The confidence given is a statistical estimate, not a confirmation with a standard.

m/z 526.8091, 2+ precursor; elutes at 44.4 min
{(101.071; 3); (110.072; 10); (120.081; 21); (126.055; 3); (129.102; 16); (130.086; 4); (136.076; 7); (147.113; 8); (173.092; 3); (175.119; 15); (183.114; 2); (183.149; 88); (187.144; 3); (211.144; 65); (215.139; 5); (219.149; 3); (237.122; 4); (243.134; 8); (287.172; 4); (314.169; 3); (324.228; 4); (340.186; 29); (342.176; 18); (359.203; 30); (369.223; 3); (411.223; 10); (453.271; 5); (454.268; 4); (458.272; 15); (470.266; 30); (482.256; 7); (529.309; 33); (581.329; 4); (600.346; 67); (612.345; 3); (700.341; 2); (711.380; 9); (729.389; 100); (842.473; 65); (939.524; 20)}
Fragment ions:
m/z 175.119: y(1) +R
m/z 359.203: y(3) +PS
m/z 458.272: y(4) +V
m/z 529.309: y(5) +A
m/z 600.346: y(6) +A
m/z 729.389: y(7) +E
m/z 842.473: y(8) +L
m/z 939.524: y(9) +P
m/z 470.266: y(9)²⁺
m/z 211.144: b(2) +IP
m/z 324.228: b(3) +L
m/z 453.271: b(4) +E
m/z 342.176: y(3)-NH3
m/z 711.380: y(7)-H2O
m/z 183.149: a(2)
m/z 215.139: LE-CO internal
m/z 243.134: LE internal
m/z 314.169: LEA internal
m/z 340.186: PLE internal
m/z 411.223: PLEA internal
m/z 581.329: PLEAAV internal
Peptide call: IPLEAAVPSR (0.99)
Modified residues: none
Elemental formula: C47H81N13O14
Error: +1.0 ppm
Matched intensity: 85%
Bond coverage: 8 of 9
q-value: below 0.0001
Taxon: Drosophila melanogaster
Neutral mass: 1051.604 Da
Order taken from the database: P8-S9

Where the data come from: Species of origin: Drosophila melanogaster. Protease: trypsin. Setup: Q Exactive, HCD.